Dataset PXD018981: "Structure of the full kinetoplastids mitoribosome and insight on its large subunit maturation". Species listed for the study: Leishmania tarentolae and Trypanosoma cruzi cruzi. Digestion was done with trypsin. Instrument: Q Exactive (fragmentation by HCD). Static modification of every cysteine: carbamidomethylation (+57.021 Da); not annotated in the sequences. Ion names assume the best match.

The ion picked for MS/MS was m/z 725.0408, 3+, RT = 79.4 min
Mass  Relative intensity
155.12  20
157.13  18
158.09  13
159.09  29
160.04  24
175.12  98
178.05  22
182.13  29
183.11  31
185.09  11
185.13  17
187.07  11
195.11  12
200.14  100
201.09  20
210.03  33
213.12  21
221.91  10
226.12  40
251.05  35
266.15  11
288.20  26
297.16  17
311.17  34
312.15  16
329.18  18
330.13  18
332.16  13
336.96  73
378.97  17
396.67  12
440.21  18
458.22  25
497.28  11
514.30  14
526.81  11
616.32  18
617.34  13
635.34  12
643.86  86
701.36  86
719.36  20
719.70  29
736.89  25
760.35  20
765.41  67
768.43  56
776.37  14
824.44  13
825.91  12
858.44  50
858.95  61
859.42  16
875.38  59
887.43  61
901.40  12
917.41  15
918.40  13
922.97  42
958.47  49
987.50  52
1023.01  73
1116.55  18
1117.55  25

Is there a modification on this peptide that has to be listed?
No reportable modification.

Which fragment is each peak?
[(175.12, "y1"), (288.20, "y2"), (768.43, "y7"), (643.86, "y11(2+)"), (736.89, "y12(2+)"), (765.41, "y13(2+)"), (858.44, "y14(2+)"), (922.97, "y15(2+)"), (987.50, "y16(2+)"), (1023.01, "y17(2+)"), (200.14, "b2"), (329.18, "b3"), (458.22, "b4"), (158.09, "y1-NH3"), (635.34, "y11-NH3(2+)"), (182.13, "b2-H2O"), (183.11, "b2-NH3"), (311.17, "b3-H2O"), (312.15, "b3-NH3"), (440.21, "b4-H2O"), (719.36, "p-NH3(3+)"), (195.11, "internal PP"), (201.09, "internal AE"), (226.12, "internal PQ"), (330.13, "internal AEE"), (159.09, "immonium W"), (719.70, "p-NH3(3+) 13C"), (858.95, "y14(2+) 13C")]

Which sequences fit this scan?
KAEEWGWPHQRPPQTGLR
Match probability: 0.99

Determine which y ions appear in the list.
y1, y2, y7, y11, y12, y13, y14, y15, y16 and y17.

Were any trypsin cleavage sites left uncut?
1, on the C-terminal side of K1.